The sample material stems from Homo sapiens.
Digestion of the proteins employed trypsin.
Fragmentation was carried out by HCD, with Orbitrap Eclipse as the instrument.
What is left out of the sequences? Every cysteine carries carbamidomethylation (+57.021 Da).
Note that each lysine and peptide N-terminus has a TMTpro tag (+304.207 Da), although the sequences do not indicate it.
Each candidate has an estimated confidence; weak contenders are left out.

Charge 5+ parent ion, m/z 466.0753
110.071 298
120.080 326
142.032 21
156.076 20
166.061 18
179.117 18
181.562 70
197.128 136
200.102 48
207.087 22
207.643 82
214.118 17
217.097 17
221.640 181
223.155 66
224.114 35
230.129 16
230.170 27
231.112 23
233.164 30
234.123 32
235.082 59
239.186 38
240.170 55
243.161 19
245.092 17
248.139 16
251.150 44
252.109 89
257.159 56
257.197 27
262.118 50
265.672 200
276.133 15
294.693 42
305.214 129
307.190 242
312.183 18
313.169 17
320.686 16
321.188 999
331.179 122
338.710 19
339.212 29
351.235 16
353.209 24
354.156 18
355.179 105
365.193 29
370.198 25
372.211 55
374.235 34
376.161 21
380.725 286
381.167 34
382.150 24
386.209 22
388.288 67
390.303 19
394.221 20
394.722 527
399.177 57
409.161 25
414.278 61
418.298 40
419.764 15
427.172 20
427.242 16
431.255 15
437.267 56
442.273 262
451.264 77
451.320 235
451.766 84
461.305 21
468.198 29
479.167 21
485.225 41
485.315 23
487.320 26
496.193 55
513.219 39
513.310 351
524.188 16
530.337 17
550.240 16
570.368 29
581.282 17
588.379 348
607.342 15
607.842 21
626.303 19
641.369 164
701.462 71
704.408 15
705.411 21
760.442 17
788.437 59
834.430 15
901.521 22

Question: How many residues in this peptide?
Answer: 14 residues in total.

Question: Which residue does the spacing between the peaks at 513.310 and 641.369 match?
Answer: That is a gap of 128.059, so it matches glutamine (Q) (residue mass 128.059).

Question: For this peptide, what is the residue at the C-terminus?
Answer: Lysine (K).

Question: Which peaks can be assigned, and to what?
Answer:
- imm(H), 110.071
- imm(F), 120.080
- internal AQ, 200.102
- internal VN, 214.118
- b1++, 221.640
- internal HI-CO, 223.155
- internal NH-CO, 224.114
- internal NF-CO, 234.123
- internal QF-CO, 248.139
- internal HI, 251.150
- internal NH, 252.109
- b2++, 257.159
- internal NF, 262.118
- internal QF, 276.133
- y2++, 294.693
- tag ion, 305.214
- b3-H2O++, 312.183
- b3++, 321.188
- y3++, 351.235
- internal NHI, 365.193
- internal NFN, 376.161
- b4-NH3++, 386.209
- b4++, 394.722
- internal FNH, 399.177
- a1, 414.278
- y4++, 419.764
- b1, 442.273
- b5++, 451.264
- y1, 451.320
- b5++ isotope, 451.766
- a2, 485.315
- internal NFNH, 513.219
- b2, 513.310
- y2-H2O, 570.368
- y2, 588.379
- y7++, 607.342
- y7++ isotope, 607.842
- b3, 641.369
- y3, 701.462
- a4, 760.442
- b4, 788.437
- b5, 901.521

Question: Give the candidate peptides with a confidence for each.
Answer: HAQFLLVNFNHIHK
Conf.: 0.99
Not ruled out: none

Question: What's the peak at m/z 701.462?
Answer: The ion y3 gives the peak at m/z 701.462; it corresponds to the last 3 residues (IHK), charge 1+.

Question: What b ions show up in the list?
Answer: b1, b2, b3, b4 and b5.

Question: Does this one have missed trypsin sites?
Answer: No site was missed.